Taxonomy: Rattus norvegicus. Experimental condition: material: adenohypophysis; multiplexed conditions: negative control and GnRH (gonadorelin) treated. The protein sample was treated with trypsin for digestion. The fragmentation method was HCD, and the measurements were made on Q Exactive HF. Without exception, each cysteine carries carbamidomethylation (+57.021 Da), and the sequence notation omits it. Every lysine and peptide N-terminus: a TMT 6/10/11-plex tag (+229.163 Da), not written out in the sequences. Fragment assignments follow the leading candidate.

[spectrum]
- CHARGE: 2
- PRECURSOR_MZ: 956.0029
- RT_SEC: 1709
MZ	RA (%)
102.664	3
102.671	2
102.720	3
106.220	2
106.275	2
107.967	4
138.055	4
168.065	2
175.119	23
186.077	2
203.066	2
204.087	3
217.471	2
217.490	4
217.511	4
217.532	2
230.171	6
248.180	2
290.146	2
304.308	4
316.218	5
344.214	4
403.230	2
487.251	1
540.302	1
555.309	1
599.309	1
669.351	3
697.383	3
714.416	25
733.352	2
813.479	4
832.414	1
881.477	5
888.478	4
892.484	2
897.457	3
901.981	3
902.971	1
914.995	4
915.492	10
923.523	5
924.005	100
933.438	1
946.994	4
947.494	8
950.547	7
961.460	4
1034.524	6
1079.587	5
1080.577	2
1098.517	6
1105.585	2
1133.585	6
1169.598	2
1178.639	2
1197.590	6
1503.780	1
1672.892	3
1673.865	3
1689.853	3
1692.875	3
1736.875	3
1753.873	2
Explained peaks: y1 = 175.119, y2 = 290.146, y3 = 403.230, y6 = 714.416, y7 = 813.479, y8 = 950.547, y9 = 1079.587, y9 2+ = 540.302, y10 = 1178.639, b1 = 344.214, b4 = 733.352, b5 = 832.414, b6 = 961.460, b7 = 1098.517, b8 = 1197.590, b13 = 1736.875, y4-NH3 = 487.251, y6-NH3 = 697.383, b3-CH4SO = 555.309, b4-CH4SO = 669.351, b6-CH4SO = 897.457, b7-CH4SO = 1034.524, b8-CH4SO = 1133.585, b13-CH4SO = 1672.892, a1 = 316.218, a8 = 1169.598, prec-CH4SO 2+ = 924.005, prec-H2O 2+ = 946.994, prec-NH3 2+ = 947.494, tag ion = 230.171
Rank 1: NM(ox)QNVEHVPLTLDR - 0.99
Modified residues: oxidation on M2; Formula: C78[13C]4H136N23[15N]O26S; Calculated monoisotopic mass: 1909.9883 Da; Error: +1.5 ppm; Bonds covered: 9 of 13; Protein's organism: Rattus norvegicus